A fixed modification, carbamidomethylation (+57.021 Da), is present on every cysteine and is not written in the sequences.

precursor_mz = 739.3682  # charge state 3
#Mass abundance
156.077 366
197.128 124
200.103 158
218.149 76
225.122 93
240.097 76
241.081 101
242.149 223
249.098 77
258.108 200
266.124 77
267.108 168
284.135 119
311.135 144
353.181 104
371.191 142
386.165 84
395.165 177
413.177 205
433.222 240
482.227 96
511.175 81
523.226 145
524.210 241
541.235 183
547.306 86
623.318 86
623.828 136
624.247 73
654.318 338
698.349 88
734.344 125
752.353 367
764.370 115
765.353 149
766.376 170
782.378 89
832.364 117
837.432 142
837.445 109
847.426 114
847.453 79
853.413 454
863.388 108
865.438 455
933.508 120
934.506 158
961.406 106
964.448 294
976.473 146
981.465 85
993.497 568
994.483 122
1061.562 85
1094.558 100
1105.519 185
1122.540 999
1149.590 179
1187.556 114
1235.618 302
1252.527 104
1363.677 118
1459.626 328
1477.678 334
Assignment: KLHDEEIQELQAQIQEQH
ID confidence: confident
Mods: none
Precursor mass error: -1.9 ppm
Cleavages seen: 13 of 17
From protein: Vimentin (Vim, P31000)
Precursor neutral mass: 2215.083 Da
Termini: one end was not made by the enzyme
Residues whose order the peaks leave open: K1-E5
Assignments:
m/z 1122.540: b9
m/z 993.497: b8
m/z 865.438: b7
m/z 853.413: y7
m/z 752.353: b6
m/z 156.077: y1
m/z 654.318: y5
m/z 1235.618: b10
m/z 964.448: y8-NH3
m/z 524.210: y4-NH3
m/z 433.222: b7++
m/z 242.149: int(IQ)
m/z 413.177: y3
m/z 258.108: int(QE)
m/z 1105.519: b9-NH3
m/z 541.235: y4
m/z 395.165: y3-H2O
m/z 267.108: y2-NH3
m/z 200.103: int(QA)
m/z 765.353: y6-NH3
m/z 976.473: b8-NH3
m/z 523.226: y4-H2O
m/z 371.191: int(EIQ)
m/z 734.344: b6-H2O
m/z 284.135: y2
m/z 1363.677: b11
m/z 764.370: y6-H2O
m/z 847.426: b7-H2O
m/z 837.445: a7
m/z 353.181: int(EIQ-H2O)
m/z 1094.558: y9
m/z 782.378: y6
m/z 623.318: b5
m/z 981.465: y8
m/z 386.165: int(QEQ)
m/z 511.175: int(HDEE)
m/z 266.124: y2-H2O
m/z 240.097: int(QE-H2O)

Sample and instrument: This one is from Rattus norvegicus. Enzyme used for proteolysis: trypsin. The data come from Q Exactive. Fragment peaks have been charge-reduced to 1+ wherever their charge could be determined.